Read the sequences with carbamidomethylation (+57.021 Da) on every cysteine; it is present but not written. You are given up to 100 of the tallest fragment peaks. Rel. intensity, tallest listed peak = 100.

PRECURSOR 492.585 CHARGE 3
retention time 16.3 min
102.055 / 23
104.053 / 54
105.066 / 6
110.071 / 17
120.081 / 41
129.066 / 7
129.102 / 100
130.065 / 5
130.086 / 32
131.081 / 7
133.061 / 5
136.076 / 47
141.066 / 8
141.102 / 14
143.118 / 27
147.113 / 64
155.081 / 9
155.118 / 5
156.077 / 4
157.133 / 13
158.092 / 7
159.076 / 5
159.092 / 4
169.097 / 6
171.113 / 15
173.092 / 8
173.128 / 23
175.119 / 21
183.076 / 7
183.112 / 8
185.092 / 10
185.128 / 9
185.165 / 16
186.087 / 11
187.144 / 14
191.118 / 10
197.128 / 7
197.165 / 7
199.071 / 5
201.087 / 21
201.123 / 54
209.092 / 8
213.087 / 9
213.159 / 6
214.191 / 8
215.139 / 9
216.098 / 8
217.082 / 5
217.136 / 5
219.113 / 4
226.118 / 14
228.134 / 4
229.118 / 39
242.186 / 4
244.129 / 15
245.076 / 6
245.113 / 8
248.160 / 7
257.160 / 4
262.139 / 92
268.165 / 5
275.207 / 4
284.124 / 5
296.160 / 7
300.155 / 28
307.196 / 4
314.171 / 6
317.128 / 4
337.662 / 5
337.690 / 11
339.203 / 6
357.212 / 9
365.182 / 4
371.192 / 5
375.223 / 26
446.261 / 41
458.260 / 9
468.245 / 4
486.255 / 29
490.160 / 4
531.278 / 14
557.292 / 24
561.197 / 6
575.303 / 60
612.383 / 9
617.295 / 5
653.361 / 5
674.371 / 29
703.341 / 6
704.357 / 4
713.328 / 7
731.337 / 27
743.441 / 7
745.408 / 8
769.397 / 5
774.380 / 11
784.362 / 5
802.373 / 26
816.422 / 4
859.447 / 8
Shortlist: {"KIDEMGGAVEAIDK": 0.99}
Mods: none
Formula: C62H106N16O23S
Explained intensity: 69%
Bonds covered: 12 of 13
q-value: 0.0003
Matched peaks: y1-H2O 129.102; y2 262.139; y1 147.113; y5 575.303; ID-CO internal 201.123; Imm-M 104.053; y4 446.261; ID internal 229.118; y1-NH3 130.086; b4 486.255; y6 674.371; AVE internal 300.155; b7 731.337; AV-CO internal 143.118; b8 802.373; y3 375.223; y5-H2O 557.292; Imm-E 102.055; EA internal 201.087; AV internal 171.113; y2-H2O 244.129; AI-CO internal 157.133; GGA internal 186.087; a8 774.380; y6 2+ 337.690; AI internal 185.128; b3 357.212; a4 458.260; y9 859.447; a2 214.191; EA-CO internal 173.092; y2-NH3 245.113; y7 745.408; EAI-H2O internal 296.160; EA-H2O internal 183.076; GA internal 129.066; b7-H2O 713.328; DE internal 245.076; b3-H2O 339.203; a7 703.341; EAI internal 314.171; DE-CO internal 217.082; b6 2+ 337.662; AVEA internal 371.192; b5 617.295; b8-H2O 784.362; GAV internal 228.134; MGGA internal 317.128; b4-H2O 468.245; b2 242.186

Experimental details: Digestion of the proteins employed trypsin. MS instrument: Q Exactive | fragmentation: HCD.